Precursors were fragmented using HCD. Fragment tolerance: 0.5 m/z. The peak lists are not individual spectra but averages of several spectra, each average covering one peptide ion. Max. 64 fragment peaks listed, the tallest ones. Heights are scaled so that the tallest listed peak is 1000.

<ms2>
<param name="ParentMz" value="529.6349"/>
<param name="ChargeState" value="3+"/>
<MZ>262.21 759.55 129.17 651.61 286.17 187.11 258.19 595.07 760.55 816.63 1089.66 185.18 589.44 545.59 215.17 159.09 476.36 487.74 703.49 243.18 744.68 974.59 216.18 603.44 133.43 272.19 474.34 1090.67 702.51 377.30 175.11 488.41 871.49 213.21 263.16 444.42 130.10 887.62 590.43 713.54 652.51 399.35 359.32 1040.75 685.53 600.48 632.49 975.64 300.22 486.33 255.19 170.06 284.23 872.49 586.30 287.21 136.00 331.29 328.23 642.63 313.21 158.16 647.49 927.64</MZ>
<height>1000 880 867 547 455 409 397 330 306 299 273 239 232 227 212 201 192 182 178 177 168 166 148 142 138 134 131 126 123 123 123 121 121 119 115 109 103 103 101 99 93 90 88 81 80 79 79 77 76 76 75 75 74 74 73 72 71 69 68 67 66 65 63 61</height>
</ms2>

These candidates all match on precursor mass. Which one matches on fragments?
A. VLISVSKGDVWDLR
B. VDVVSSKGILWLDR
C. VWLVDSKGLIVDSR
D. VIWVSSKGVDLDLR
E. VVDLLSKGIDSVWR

Option C. Number of matched b and y ions: 4 for A, 6 for B, 18 for C, 8 for D and 4 for E.

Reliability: 99%
Fragment ions: y1-NH3 at 158.16, immonium W at 159.09, y1 at 175.11, a2 at 258.19, y2 at 262.21, b2 at 286.17, y3-H2O at 359.32, y3 at 377.30, b3 at 399.35, y8++ at 444.42, y4 at 476.36, y9++ at 487.74, y10++ at 545.59, y5 at 589.44, y5 M+1 at 590.43, y11++ at 595.07, y12-H2O++ at 642.63, y12++ at 651.61, y6-NH3 at 685.53, y6 at 702.51, y13++ at 744.68, y7 at 759.55, y7 M+1 at 760.55, y8 at 887.62, y9 at 974.59, y9 M+1 at 975.64, y10 at 1089.66, y10 M+1 at 1090.67